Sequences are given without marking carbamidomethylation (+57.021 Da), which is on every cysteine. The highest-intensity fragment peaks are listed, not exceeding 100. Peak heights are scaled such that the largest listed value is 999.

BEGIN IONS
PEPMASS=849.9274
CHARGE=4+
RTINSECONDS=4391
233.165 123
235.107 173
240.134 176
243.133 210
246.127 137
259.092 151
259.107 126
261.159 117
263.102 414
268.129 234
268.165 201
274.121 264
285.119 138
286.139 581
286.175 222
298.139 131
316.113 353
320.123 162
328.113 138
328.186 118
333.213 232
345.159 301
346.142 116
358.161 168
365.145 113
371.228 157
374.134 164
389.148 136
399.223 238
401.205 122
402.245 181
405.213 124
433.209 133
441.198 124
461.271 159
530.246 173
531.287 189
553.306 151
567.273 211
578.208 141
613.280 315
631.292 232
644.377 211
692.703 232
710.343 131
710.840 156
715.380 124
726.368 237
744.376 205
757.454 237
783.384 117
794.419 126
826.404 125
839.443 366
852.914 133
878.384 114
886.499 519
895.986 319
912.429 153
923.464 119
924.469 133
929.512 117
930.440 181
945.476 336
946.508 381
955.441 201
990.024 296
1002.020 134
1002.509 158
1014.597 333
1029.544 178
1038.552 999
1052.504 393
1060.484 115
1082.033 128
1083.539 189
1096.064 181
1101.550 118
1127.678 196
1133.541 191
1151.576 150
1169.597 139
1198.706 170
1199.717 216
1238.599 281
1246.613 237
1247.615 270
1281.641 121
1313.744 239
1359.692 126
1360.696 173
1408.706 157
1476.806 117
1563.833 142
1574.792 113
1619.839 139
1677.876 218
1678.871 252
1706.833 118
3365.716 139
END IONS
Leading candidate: TAIEDTLGEEFDPSTINSYDALKELLENLR
Reliability: 0.99
Mods: none
Calculated monoisotopic mass: 3395.6620 Da
Mass error: +5.4 ppm
Matched intensity: 51%
Bond coverage: 23 of 29
Protein: ABC transporter, solute-binding protein (RIL182_04007, C7G9B6)
Residues the ladder does not order: T1-I3, E4-D5, G8-E9, N28-R30
Assignments:
  268.129 internal-PST-H2O
  268.165 b3-H2O
  286.139 internal-PST
  286.175 b3
  316.113 internal-GEE
  358.161 internal-IED
  365.145 internal-NSY
  371.228 internal-LKE
  399.223 internal-PSTI
  401.205 internal-TLGE
  402.245 y3
  530.246 b5
  531.287 y4
  613.280 b6-H2O
  631.292 b6
  644.377 y5
  692.703 y18³⁺
  726.368 b7-H2O
  744.376 b7
  757.454 y6
  783.384 b8-H2O
  839.443 y14²⁺
  886.499 y7
  895.986 y15²⁺
  912.429 b9-H2O
  930.440 b9
  946.508 y16²⁺
  990.024 y17²⁺
  1014.597 y8
  1029.544 y18-H2O²⁺
  1038.552 y18²⁺
  1096.064 y19²⁺
  1127.678 y9
  1169.597 y20²⁺
  1198.706 y10
  1199.717 y10 13C
  1313.744 y11
  1476.806 y12
  1563.833 y13
  1677.876 y14
  1678.871 y14 13C
Looks chimeric with: VVVTGMGAITPIGLSVEEFWQSVK, charge 3, m/z 849.79; its peaks: y3 333.213, y4 461.271, b8 715.380, y6 794.419, y7 923.464, b10 929.512, y8 1052.504, y9 1151.576, y10 1238.599, y12 1408.706

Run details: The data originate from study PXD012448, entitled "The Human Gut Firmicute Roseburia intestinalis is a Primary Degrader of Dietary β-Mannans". The sample was prepared from Roseburia intestinalis L1-82. Conditions of this sample: strain: L1-82; genome: PRJNA30005; medium: YCFA with 0.5% glucose; time: mid-exponential phase. For digestion, trypsin was used. Fragment spectra were generated by HCD and measured on Q Exactive.